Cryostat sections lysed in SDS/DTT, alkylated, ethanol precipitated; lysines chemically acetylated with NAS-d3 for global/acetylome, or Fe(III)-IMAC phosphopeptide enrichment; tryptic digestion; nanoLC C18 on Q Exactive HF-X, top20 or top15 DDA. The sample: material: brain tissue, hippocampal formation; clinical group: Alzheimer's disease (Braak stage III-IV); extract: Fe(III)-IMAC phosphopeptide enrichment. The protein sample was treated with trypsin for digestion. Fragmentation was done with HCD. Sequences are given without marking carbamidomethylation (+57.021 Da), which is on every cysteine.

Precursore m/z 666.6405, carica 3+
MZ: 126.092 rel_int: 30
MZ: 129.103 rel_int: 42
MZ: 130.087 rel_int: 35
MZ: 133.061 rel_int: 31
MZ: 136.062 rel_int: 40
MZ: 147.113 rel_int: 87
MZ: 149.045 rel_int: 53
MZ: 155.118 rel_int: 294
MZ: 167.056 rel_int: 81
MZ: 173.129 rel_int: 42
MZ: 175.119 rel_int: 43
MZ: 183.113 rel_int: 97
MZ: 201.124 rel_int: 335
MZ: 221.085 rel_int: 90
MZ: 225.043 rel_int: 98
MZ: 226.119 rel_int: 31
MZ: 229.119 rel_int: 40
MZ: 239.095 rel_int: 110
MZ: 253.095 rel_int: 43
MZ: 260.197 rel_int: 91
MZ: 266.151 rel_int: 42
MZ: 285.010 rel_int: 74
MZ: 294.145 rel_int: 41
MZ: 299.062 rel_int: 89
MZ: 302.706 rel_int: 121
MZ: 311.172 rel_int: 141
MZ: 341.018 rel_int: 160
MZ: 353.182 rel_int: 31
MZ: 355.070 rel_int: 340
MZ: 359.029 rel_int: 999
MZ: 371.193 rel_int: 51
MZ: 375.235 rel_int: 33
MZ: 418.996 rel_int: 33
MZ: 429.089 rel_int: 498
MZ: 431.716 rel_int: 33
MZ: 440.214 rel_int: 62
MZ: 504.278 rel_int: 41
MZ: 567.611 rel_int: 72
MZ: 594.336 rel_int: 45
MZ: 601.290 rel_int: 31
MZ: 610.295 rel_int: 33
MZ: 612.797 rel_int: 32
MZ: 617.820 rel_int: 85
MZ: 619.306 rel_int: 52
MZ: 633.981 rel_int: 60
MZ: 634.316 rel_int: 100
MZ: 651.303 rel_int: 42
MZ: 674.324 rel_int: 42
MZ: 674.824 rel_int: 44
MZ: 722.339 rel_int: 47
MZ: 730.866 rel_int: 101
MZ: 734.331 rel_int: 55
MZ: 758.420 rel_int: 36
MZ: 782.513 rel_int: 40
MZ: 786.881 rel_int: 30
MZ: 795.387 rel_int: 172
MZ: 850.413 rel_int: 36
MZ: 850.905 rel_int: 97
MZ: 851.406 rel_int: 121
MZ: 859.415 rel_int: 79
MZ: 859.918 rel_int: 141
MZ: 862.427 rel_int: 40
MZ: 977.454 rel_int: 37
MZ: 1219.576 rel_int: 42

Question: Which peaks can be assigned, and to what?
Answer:
  175.119 y1
  375.235 y3
  504.278 y4
  619.306 y5
  734.331 y6
  862.427 y7
  431.716 y7^2
  977.454 y8
  1219.576 y10
  610.295 y10^2
  674.324 y11^2
  730.866 y12^2
  795.387 y13^2
  859.415 y14^2
  601.290 y5-18
  786.881 y13-17^2
  850.413 y14-18^2
  850.905 y14-17^2
  183.113 b2-98
  311.172 b3-98
  440.214 b4-98
  253.095 a2
  633.981 parent-98^3
  353.182 internal IQE-18
  371.193 internal IQE
  634.316 parent-98^3 isotope
  674.824 y11^2 isotope
  851.406 y14-17^2 isotope
  859.918 y14^2 isotope

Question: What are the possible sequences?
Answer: S[Phospho]IQEIQELDKDDESLR
Certainty: 99%

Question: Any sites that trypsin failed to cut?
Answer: Yes; the enzyme missed 1, after K10.

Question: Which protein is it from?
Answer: Rho GDP-dissociation inhibitor 1 (ARHGDIA, P52565), residues 34 to 49.

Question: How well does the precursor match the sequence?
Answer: The mass error is +0.3 ppm, as the calculated m/z is 666.6403.

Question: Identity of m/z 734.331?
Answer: At m/z 734.331 the ion is y6, which denotes the last 6 residues (DDESLR), charge 1+.